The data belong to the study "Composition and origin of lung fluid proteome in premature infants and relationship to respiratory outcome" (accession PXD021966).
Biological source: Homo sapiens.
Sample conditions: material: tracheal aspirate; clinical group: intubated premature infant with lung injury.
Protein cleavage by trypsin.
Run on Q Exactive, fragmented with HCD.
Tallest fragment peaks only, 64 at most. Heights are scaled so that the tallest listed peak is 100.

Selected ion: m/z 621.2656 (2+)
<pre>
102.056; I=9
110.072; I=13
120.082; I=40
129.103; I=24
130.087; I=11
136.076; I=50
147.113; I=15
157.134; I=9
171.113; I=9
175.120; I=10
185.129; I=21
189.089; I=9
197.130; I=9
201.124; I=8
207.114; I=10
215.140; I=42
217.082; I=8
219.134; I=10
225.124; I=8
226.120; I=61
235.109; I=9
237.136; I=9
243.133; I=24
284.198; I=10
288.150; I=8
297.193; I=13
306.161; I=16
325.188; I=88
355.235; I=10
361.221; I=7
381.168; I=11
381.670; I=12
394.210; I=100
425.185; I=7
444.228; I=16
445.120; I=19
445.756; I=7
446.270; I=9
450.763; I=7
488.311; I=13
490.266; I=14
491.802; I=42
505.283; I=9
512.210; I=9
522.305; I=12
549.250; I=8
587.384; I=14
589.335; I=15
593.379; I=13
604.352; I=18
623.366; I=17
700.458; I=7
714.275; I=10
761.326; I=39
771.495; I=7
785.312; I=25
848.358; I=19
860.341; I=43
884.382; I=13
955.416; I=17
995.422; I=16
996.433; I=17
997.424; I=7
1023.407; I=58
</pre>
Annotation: 219.134 -> y2 | 288.150 -> b2 | 860.341 -> b7 | 1023.407 -> b8 | 512.210 -> b8^2 | 201.124 -> y2-18 | 102.056 -> Imm-E | 136.076 -> Imm-Y
Ranking:
- RMPC[Carbamidomethyl]AEDYLS, probability 30%
Precursor neutral mass: 1240.517 Da